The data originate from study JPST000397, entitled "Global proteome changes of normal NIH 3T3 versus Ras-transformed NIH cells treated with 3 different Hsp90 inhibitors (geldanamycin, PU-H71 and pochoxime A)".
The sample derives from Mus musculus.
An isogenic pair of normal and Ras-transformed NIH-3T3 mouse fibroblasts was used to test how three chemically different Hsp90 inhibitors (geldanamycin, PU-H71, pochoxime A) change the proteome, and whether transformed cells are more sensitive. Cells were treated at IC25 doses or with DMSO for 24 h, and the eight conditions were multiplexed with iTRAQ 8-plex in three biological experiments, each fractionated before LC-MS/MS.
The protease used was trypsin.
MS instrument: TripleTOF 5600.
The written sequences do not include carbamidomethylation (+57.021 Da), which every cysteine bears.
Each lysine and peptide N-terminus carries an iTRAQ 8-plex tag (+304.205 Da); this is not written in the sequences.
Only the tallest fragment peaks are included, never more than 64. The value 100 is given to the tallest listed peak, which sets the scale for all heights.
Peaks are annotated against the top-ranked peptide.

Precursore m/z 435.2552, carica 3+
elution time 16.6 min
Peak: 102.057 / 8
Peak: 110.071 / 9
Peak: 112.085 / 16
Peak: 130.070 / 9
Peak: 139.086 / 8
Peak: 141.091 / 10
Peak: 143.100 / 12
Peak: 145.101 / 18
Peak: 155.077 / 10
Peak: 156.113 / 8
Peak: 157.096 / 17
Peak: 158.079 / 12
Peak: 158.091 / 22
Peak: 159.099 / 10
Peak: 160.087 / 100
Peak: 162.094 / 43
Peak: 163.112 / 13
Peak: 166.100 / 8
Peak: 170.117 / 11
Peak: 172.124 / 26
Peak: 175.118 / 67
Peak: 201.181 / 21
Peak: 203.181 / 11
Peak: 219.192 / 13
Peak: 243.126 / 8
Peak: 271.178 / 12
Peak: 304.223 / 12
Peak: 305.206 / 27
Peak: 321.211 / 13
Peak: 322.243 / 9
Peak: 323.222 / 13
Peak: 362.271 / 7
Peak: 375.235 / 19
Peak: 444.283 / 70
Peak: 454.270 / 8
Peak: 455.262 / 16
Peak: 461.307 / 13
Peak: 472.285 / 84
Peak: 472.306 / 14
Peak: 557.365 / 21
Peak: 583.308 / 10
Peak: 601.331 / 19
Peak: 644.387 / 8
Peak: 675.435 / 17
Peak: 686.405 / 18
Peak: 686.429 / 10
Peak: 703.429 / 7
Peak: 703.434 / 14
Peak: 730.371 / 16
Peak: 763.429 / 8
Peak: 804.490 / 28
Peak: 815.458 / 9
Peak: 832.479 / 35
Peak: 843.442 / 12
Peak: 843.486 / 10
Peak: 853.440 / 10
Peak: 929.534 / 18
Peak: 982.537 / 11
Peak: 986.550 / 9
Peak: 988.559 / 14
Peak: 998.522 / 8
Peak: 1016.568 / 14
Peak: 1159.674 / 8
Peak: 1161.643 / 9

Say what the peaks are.
y1 (175.12); y3 (375.24); y4 (472.29); y5 (601.33); y6 (730.37); y7 (843.44); b1 (461.31); b3 (703.43); b4 (832.48); b5 (929.53); b6 (1016.57); y1-NH3 (158.09); y2-NH3 (271.18); y4-H2O (454.27); y4-NH3 (455.26); b2-NH3 (557.37); b3-NH3 (686.41); b4-NH3 (815.46); a3 (675.44); a4 (804.49)

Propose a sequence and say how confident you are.
  RLEEPSLR (prob. 99%)

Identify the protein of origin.
Dynamin-1-like protein (Dnm1l, Q8K1M6), residues 423 to 430.

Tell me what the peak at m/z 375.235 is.
The peak at m/z 375.235 is the ion y3, which here means the last 3 residues (SLR), charge 1+.

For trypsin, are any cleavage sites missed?
Missed after R1; count 1.